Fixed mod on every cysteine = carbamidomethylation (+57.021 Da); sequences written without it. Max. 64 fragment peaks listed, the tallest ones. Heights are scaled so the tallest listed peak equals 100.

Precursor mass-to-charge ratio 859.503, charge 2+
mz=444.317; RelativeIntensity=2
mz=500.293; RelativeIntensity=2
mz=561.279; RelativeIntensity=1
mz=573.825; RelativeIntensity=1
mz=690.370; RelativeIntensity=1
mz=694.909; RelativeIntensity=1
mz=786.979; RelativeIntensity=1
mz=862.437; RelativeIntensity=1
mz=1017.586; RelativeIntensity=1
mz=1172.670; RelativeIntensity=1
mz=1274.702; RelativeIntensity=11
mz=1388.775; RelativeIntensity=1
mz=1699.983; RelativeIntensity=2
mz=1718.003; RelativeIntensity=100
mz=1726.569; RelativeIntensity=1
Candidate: RLWAYLTIQELLAK (60%)
Neutral mass: 1716.991 Da
Peak identities:
mz,ion
444.317,y4
690.370,b5
1017.586,b8
1274.702,b10
500.293,b8-H2O^2
1718.003,precursor

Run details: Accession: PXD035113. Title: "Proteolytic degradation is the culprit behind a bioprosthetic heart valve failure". Organism(s): Homo sapiens. The peptides come from proteins digested with trypsin. The spectra were recorded on maXis.